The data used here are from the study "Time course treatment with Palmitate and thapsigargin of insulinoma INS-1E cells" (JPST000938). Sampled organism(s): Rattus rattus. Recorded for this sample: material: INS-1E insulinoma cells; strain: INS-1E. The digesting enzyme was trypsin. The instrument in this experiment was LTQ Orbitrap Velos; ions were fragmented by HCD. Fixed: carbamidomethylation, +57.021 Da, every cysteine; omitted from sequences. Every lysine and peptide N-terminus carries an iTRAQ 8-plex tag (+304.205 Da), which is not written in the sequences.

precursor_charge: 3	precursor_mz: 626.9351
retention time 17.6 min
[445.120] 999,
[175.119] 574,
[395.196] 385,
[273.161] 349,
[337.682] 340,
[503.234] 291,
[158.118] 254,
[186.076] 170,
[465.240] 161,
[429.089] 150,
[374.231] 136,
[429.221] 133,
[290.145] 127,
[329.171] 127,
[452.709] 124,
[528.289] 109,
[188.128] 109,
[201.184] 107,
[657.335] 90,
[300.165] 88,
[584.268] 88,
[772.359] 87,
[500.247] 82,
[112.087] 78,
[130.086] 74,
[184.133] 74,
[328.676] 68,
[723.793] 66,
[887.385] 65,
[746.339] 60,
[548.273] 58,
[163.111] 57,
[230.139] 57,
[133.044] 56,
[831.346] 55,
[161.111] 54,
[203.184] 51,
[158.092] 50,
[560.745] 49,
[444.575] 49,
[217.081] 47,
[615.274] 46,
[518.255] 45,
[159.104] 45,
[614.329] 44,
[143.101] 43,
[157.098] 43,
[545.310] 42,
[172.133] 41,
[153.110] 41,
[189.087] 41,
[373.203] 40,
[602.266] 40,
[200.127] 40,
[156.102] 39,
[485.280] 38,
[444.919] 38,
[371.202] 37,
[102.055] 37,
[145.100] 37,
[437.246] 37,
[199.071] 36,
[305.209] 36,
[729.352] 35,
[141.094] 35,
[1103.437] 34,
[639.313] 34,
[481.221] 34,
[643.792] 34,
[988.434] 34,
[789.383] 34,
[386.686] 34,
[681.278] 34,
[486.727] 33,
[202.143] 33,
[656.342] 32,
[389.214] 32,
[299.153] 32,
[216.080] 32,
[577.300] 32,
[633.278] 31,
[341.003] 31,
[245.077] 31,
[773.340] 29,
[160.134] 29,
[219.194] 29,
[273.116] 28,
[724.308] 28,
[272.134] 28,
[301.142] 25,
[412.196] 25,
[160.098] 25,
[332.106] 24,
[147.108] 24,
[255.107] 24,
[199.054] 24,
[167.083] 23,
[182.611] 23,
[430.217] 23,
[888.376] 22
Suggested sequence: CM[Oxidation]M[Oxidation]DTDDEVRDR (almost certain)
Monoisotopic mass: 1877.7861 Da; Matched intensity: 49%; Bonds covered: 9 of 11; From protein: Coatomer subunit gamma-2 (Copg2, D4ABY2); Order not shown by the fragments: V9-R10
Fragment assignments: 175.12 = y1+, 290.15 = y2+, 545.31 = y4+, 273.16 = y4++, 337.68 = y5++, 789.38 = y6+, 395.20 = y6++, 452.71 = y7++, 503.23 = y8++, 560.75 = y9++, 465.24 = b1+, 158.09 = y1-NH3+, 272.13 = y2-H2O+, 273.12 = y2-NH3+, 429.22 = y3-NH3+, 528.29 = y4-NH3+, 656.34 = y5-H2O+, 657.34 = y5-NH3+, 328.68 = y5-H2O++, 329.17 = y5-NH3++, 772.36 = y6-NH3+, 386.69 = y6-NH3++, 887.39 = y7-NH3+, 988.43 = y8-NH3+, 548.27 = b2-CH4SO+, 437.25 = a1+, 189.09 = int DT-CO, 199.07 = int DT-H2O, 217.08 = int DT, 245.08 = int DE, 332.11 = int DTD, 371.20 = int VRD, 500.25 = int DEVR, 102.06 = Imm-E, 112.09 = Imm-R-NH3, 133.04 = Imm-C(cam), 305.21 = cleaved tag, 430.22 = y3-NH3+ iso1, 888.38 = y7-NH3+ iso1